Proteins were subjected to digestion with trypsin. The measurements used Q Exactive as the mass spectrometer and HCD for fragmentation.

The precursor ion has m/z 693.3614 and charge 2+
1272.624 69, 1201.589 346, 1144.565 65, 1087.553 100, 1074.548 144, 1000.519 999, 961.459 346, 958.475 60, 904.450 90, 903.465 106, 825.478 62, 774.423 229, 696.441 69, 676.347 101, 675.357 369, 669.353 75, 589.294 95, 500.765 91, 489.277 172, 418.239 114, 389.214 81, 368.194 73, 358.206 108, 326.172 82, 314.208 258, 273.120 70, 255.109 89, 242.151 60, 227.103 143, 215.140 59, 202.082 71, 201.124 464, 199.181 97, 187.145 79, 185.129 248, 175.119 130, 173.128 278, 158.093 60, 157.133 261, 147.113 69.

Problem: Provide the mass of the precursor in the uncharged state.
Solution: 1384.708 Da = 2 × (m/z − 1.00728).

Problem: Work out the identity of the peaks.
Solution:
175.119,y1 +R
418.239,y4 +GSV
489.277,y5 +A
675.357,y6 +W
774.423,y7 +V
903.465,y8 +E
1000.519,y9 +P
500.765,y9++
1087.553,y10 +S
1144.565,y11 +G
1201.589,y12 +G
1272.624,y13 +A
185.129,b2 +LA
242.151,b3 +G
158.093,y1-NH3
368.194,b5-H2O
157.133,a2
202.082,internal GGS
227.103,internal PE
273.120,internal AGGS
326.172,internal PEV

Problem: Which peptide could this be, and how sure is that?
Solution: LAGGSPEVWAGSVR (very strong)

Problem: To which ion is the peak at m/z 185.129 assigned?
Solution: At m/z 185.129 the ion is b2, which denotes the first 2 residues (LA), charge 1+.

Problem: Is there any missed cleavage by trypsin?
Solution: No, none.

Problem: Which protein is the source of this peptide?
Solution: MIA SH3 domain ER export factor 3 (Mia3, A0ABK0LMS4), residues 78 to 91; the same sequence is also encoded elsewhere (other genes: 1).